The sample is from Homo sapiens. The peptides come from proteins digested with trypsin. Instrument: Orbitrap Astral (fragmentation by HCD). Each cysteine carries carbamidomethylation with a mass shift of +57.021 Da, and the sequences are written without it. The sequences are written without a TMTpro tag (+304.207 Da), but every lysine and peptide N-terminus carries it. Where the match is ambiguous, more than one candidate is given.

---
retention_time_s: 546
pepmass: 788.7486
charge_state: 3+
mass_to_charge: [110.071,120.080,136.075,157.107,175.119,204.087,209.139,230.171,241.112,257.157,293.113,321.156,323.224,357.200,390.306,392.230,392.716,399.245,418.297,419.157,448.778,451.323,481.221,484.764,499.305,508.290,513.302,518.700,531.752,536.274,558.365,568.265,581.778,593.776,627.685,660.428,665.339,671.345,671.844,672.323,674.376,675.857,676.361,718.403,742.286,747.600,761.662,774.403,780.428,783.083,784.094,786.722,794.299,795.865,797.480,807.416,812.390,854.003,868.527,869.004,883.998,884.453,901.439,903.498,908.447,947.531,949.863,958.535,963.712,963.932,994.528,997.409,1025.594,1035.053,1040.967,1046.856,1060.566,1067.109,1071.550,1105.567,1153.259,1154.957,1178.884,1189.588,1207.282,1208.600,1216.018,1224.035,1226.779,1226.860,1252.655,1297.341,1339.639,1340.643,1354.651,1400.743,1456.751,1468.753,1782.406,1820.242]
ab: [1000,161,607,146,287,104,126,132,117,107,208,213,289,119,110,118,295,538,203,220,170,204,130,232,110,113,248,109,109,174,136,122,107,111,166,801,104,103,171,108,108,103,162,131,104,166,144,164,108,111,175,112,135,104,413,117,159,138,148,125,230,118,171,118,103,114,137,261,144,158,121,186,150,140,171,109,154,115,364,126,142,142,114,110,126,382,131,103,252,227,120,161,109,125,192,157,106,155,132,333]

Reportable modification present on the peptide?
No.

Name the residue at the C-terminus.
Arginine [R].

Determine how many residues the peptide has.
17 residues.

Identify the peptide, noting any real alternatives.
  LLEHVEMHGLYTEGLYR: secure, 99%

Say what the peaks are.
110.071 imm H; 660.428 b3; 136.075 imm Y; 399.245 b4^2+; 797.480 b4; 1208.600 y10; 1071.550 y9; 175.119 y1; 513.302 b6^2+; 321.156 y2-NH3; 418.297 b1; 536.274 y9^2+; 901.439 y7; 448.778 b5^2+; 676.361 b9^2+ isotope; 1025.594 b6; 157.107 y1-H2O; 1340.643 y11 isotope; 508.290 y4; 783.083 parent-NH3^3+; 390.306 a1; 1339.639 y11; 675.857 b9^2+